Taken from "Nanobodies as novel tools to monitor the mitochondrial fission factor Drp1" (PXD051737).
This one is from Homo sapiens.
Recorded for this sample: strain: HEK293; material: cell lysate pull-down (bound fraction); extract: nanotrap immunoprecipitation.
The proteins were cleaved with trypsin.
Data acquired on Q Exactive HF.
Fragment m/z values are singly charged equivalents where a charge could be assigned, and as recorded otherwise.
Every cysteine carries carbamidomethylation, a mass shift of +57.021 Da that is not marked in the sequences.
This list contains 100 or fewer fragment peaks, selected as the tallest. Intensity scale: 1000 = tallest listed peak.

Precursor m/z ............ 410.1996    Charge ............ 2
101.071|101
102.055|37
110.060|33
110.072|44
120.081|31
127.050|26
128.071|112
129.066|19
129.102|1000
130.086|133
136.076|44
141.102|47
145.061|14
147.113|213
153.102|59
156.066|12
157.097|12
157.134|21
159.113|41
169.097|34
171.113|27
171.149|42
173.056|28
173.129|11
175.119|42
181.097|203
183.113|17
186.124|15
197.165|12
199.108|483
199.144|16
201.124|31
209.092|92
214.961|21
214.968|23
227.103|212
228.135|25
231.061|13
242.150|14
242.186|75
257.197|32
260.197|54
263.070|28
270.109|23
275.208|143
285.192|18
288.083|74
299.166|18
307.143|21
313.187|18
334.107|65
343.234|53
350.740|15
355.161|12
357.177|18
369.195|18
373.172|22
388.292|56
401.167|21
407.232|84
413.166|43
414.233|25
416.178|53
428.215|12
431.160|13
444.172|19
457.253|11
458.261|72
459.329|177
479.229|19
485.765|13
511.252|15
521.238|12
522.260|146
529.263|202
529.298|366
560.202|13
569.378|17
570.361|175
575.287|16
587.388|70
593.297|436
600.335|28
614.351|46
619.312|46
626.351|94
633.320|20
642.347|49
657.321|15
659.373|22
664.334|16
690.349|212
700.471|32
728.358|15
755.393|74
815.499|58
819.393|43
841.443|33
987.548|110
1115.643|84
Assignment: (+26)-EAADM(ox)LK, probability 90%
Calculated monoisotopic mass: 818.3844 Da | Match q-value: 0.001 | Source protein: Dynamin-1-like protein (DNM1L, O00429) | Position in protein: 712-718 | Residues the ladder does not order: none
Peak annotations: 147.113: y1 +K, 260.197: y2 +L, 407.232: y3 +M(ox), 522.260: y4 +D, 593.297: y5 +A, 664.334: y6 +A, 156.066: b1 +(+26)-E, 227.103: b2 +A, 413.166: b4 +AD, 560.202: b5 +M(ox), 129.102: y1-18, 130.086: y1-17, 242.186: y2-18, 343.234: y3-64, 458.261: y4-64, 529.298: y5-64, 575.287: y5-18, 600.335: y6-64, 209.092: b2-18, 128.071: a1, 199.108: a2, 819.393: precursor, 334.107: internal ADM(ox), 102.055: imm E